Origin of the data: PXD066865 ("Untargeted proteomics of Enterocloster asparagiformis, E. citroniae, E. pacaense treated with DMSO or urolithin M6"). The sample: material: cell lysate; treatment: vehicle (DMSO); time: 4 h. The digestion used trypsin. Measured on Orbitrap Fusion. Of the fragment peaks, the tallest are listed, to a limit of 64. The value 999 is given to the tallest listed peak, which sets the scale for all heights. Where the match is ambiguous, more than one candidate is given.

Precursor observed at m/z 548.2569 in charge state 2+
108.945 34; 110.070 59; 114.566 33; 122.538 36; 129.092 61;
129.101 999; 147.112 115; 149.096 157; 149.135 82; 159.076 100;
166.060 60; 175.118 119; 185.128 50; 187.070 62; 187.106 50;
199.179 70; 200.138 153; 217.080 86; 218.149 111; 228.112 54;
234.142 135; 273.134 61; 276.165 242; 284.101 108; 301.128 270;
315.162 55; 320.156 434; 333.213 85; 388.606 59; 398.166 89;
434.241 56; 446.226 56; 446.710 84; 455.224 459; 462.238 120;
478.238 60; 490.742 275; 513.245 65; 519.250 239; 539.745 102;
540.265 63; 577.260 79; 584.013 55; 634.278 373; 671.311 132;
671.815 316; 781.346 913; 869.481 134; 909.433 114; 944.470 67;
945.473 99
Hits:
1. DAKFDNETR | 99%
Modified residues: none
Molecular formula: C45H70N14O18
Theoretical neutral mass: 1094.4993 Da
Bonds covered: 7 of 8
Protein: Uncharacterized protein (ABID13_003624, A0ABV2G105)
Protein positions: 44-52
Protein's organism: Enterocloster citroniae
Measured neutral mass: 1094.499 Da
Order taken from the database: N6-E7
Labelled peaks:
781.346 → y(6)
455.224 → y(7)^2
634.278 → y(5)
490.742 → y(8)^2
276.165 → y(2)
519.250 → y(4)
200.138 → internal-AK
462.238 → b(4)
175.118 → y(1)
909.433 → y(7)
539.745 → p-NH3^2
159.076 → a(2)
446.710 → y(7)-NH3^2
577.260 → b(5)
187.070 → b(2)
434.241 → a(4)
315.162 → b(3)